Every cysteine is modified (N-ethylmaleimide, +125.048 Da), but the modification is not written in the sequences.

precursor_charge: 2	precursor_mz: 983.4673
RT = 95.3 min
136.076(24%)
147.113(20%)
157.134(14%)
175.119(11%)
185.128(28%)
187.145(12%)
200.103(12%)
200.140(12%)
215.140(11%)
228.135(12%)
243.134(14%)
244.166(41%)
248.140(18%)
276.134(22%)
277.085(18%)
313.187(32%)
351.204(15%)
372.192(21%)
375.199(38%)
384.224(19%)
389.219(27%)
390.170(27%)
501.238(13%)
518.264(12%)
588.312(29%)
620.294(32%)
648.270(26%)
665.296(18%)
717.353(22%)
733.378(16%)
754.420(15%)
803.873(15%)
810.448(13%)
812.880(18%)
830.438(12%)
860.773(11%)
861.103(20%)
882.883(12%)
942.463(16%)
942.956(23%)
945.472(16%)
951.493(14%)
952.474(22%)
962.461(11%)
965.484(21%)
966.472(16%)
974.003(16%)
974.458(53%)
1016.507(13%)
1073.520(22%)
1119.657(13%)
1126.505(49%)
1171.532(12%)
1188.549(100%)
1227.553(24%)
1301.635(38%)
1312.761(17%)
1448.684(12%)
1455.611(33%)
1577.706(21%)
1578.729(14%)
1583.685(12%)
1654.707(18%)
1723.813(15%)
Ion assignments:
147.113 → y(1) +K
375.199 → y(3) +NN
588.312 → y(5) +NV
717.353 → y(6) +E
830.438 → y(7) +I
945.472 → y(8) +D
1016.507 → y(9) +A
1073.520 → y(10) +G
1188.549 → y(11) +N[Deamidated]
1301.635 → y(12) +I
1448.684 → y(13) +M[Oxidation]
1577.706 → y(14) +E
276.134 → b(2) +QF
389.219 → b(3) +I
518.264 → b(4) +E
665.296 → b(5) +M[Oxidation]
1171.532 → y(11)-NH3
372.192 → b(3)-NH3
501.238 → b(4)-NH3
648.270 → b(5)-NH3
248.140 → a(2)
974.458 → prec-H2O^2+
215.140 → internal IE-CO
243.134 → internal IE
277.085 → internal EM[Oxidation]
390.170 → internal IEM[Oxidation]
Leading candidate: QFIEM[Oxidation]IN[Deamidated]GADIENVNNK
Confidence: 99%
Elemental formula: C83H132N22O31S; Precursor error: +2.6 ppm; Explained intensity: 47%; Backbone bonds with an ion: 13 of 16; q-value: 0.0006; Neutral mass: 1964.920 Da; Residues whose order the peaks leave open: Q1-F2, N13-V14

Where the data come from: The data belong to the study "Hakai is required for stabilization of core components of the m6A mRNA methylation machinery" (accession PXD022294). Origin (species): Drosophila melanogaster. The sample: strain: S2R+; material: cells; silac mix: Hakai knockdown (heavy) vs lacZ control knockdown (light), forward. Peptides were generated by digestion with trypsin. Fragmentation by HCD; spectra measured on Q Exactive Plus.